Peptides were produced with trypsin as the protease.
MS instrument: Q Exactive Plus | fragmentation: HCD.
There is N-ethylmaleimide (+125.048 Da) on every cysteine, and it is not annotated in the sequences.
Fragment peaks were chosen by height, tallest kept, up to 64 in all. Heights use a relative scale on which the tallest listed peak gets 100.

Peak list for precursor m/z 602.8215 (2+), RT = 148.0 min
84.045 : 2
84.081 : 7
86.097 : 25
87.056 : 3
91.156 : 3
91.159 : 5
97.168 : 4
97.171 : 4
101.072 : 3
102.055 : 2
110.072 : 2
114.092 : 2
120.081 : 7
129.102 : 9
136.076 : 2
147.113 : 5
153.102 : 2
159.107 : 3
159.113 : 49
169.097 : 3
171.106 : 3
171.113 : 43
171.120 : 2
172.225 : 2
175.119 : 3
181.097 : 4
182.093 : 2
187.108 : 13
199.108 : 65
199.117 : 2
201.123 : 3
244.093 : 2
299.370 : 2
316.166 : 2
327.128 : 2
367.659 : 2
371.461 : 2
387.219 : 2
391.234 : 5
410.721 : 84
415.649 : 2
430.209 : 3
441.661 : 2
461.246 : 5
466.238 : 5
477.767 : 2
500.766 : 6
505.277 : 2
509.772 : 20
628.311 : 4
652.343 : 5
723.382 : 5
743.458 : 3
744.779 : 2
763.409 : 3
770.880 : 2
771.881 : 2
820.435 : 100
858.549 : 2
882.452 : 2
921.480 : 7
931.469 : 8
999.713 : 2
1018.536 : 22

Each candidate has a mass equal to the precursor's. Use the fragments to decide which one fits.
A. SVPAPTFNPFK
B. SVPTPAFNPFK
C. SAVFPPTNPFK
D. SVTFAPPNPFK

Best fit: B
The number of matched b and y ions is 9 for A, 12 for B, 3 for C and 6 for D.

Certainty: very strong, 99%
Assigned peaks: 820.435 is y7, 410.721 is y7^2, 199.108 is internal PT, 159.113 is a2, 171.113 is internal PT-CO, 1018.536 is y9, 509.772 is y9^2, 187.108 is b2, 129.102 is y1-H2O, 921.480 is y8, 84.081 is Imm-K-NH3, 120.081 is Imm-F, 500.766 is y9-H2O^2, 391.234 is y3, 723.382 is y6, 652.343 is y5, 147.113 is y1, 461.246 is y8^2, 181.097 is internal PT-H2O, 628.311 is internal PTPAFN, 87.056 is Imm-N, 169.097 is b2-H2O, 430.209 is internal PAFN, 505.277 is y4, 316.166 is internal PAF